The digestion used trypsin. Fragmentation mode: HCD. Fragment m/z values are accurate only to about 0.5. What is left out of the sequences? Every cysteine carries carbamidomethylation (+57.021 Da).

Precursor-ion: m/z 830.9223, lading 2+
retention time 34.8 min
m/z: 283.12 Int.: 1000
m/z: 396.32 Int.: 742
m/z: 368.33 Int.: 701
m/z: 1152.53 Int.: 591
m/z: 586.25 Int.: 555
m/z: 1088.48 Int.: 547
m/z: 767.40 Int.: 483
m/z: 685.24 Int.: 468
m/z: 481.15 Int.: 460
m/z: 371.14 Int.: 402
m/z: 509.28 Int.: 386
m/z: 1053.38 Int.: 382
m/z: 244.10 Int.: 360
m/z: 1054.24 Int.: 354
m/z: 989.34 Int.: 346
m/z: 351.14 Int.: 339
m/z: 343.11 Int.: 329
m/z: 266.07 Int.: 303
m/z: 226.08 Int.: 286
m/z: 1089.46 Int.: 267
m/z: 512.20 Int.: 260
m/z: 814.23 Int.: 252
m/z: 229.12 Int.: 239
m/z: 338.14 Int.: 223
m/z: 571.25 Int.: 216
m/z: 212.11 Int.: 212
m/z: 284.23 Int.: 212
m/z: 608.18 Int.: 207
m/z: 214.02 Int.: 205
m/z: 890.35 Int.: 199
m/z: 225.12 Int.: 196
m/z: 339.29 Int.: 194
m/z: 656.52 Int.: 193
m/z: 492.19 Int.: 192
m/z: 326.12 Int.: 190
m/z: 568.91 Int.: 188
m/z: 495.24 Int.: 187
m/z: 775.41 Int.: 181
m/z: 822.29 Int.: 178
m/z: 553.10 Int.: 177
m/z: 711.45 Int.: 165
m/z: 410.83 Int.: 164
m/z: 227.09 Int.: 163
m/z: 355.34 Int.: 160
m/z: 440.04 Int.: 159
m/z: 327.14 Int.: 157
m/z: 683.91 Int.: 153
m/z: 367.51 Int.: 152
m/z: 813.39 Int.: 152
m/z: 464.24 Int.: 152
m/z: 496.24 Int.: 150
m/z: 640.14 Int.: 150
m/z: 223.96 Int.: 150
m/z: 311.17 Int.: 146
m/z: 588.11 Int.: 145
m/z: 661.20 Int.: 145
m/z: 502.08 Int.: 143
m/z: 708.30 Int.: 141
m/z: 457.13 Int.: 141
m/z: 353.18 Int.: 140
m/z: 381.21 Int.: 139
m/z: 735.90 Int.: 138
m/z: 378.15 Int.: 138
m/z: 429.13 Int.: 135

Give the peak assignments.
371.14 is y(3); 775.41 is y(7); 890.35 is y(8); 1053.38 is y(9); 1152.53 is y(10); 283.12 is b(3); 396.32 is b(4); 509.28 is b(5); 353.18 is y(3)-H2O; 378.15 is b(4)-H2O; 492.19 is b(5)-NH3; 266.07 is b(3)-NH3 or y(2)-H2O

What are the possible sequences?
GPQIIVYDASM(+15.99)VSHK
Confidence: firm
Also possible: none in contention

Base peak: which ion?
That's b(3) at m/z 283.12, in other words the first 3 residues (GPQ), charge 1+.

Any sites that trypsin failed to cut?
No missed sites.

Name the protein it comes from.
Putative aminopeptidase YsdC (ysdC, P94521), residues 259 to 273.

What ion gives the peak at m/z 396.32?
At m/z 396.32: b(4), corresponding to the first 4 residues (GPQI), charge 1+.